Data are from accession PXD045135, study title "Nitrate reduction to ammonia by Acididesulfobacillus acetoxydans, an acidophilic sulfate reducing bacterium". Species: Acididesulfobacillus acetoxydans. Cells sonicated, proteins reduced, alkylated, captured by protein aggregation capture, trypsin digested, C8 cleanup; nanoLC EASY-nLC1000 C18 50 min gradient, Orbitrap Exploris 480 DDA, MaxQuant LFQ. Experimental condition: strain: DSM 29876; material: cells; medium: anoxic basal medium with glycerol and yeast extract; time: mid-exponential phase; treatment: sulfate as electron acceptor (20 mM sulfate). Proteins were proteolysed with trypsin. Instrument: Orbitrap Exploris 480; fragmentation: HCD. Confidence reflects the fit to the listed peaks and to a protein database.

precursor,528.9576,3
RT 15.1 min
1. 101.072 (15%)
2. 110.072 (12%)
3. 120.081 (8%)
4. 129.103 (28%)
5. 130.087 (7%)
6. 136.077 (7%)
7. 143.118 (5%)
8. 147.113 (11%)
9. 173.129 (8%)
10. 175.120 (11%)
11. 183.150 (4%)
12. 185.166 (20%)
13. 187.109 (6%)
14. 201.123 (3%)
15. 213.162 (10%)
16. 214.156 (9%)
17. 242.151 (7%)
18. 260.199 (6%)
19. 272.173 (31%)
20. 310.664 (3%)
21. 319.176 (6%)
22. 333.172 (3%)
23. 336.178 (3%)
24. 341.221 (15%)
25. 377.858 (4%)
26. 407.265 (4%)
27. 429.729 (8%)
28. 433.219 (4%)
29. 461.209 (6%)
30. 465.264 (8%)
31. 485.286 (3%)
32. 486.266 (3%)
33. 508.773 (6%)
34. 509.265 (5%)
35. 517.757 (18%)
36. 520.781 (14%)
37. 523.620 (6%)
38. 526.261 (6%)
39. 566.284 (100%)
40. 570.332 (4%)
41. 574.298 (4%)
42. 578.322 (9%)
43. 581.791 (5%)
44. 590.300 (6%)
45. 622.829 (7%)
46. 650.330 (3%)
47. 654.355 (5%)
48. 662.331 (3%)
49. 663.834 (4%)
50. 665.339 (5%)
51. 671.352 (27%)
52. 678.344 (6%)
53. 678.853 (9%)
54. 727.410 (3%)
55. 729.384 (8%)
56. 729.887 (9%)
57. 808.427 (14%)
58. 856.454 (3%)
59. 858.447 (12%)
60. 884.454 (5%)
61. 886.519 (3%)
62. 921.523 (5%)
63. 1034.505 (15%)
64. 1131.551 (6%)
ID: VLQLPPEHPGSSAPR (0.99)
Mods: none; Mass error: +5.7 ppm; Matched intensity: 53%; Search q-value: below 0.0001; Protein: Cysteine-rich secretory protein family (DEACI_1628, A0A8S0Y2M1); Species: Acididesulfobacillus acetoxydans; Precursor neutral mass: 1583.851 Da; Order not fixed by the main ion series: V1-L2, P6-H8, G10-S11, S12-A13
Explained peaks: 101.072 is imm(Q); 110.072 is imm(H); 175.120 is y1+; 185.166 is a2+; 213.162 is b2+; 214.156 is int LQ-CO; 242.151 is int LQ; 272.173 is y2+; 336.178 is y7++; 341.221 is b3+; 517.757 is y10++; 566.284 is y11++; 574.298 is y6+; 578.322 is b11++; 622.829 is y12++; 671.352 is y7+; 678.344 is y13-NH3++; 1034.505 is y10+; 1131.551 is y11+
Likely interfering peptide: KTSNPHITHYFIK, charge 3, m/z 529.29; its peaks: 147.113 is y1+; 260.199 is y2+; 407.265 is y3+; 570.332 is y4+; 665.339 is b6+; 921.523 is y7+